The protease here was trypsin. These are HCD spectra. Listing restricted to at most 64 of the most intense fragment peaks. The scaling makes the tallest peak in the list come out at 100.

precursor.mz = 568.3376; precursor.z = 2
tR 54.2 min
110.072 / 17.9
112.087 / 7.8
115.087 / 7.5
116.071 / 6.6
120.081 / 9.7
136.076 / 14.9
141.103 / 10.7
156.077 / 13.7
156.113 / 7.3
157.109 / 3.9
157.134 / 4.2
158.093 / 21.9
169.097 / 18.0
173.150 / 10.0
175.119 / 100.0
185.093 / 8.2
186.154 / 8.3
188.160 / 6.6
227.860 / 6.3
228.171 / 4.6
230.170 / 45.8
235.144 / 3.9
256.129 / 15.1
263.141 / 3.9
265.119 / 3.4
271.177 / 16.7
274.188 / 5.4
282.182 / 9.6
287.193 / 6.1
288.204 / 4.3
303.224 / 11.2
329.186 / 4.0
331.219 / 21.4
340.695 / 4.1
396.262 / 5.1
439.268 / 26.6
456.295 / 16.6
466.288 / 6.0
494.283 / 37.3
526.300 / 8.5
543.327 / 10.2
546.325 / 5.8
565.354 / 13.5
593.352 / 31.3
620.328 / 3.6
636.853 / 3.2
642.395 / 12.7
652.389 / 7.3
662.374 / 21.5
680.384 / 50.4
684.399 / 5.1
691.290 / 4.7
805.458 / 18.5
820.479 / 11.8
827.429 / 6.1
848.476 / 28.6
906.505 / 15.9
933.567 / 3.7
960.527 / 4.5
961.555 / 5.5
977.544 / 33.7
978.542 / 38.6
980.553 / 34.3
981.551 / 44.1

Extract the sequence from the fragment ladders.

For precursor m/z 568.3376 and charge 2+: neutral mass 1134.661 Da.

Series: y; read from: C-terminus; start: water plus a proton (19.018):
y1 175.119: +156.101 = R
y2 288.204: +113.085 = L/I
y4 456.295: +168.091 = a gap (could be A + P, in either order)
y5 543.327: +87.032 = S
y6 642.395: +99.068 = V
y7 805.458: +163.063 = Y
From the final y ion to the whole peptide (MH+): 330.21 = T with the terminal +229.16

Beginning at a proton (1.007), read the b ions from the N-terminus:
b1 331.219: +330.212 = T with the terminal +229.16
b2 494.283: +163.064 = Y
b3 593.352: +99.069 = V
b4 680.384: +87.032 = S
b6 848.476: +168.092 = a gap (could be A + P, in either order)
b7 961.555: +113.079 = L/I
Beyond the last b ion, up to the whole peptide (MH+, less water): 156.10 = R

Reading, N- to C-terminus: (+229.16)-TYVS[gap 168.092]LR (unresolved stretches are given as masses). L = Leu or Ile.

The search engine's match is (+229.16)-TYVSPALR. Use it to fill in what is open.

PA weighs 168.090, for the gap of 168.092.
Peptide mass: 1134.660 Da (calculated).

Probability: 99%
Peak annotations:
175.119  y1
680.384  b4
230.170  whole tag
494.283  b2
593.352  b3
848.476  b6
439.268  y4-NH3
158.093  y1-NH3
662.374  b4-H2O
331.219  b1
805.458  y7
169.097  PA internal
271.177  y2-NH3
456.295  y4
256.129  SPA internal
136.076  imm Y
565.354  a3
642.395  y6
820.479  a6
303.224  a1
141.103  PA-CO internal
543.327  y5
282.182  PAL internal
526.300  y5-NH3
185.093  SP internal
112.087  imm R-NH3
652.389  a4
466.288  a2
961.555  b7
288.204  y2
263.141  YV internal
157.109  y1-H2O
235.144  YV-CO internal
933.567  a7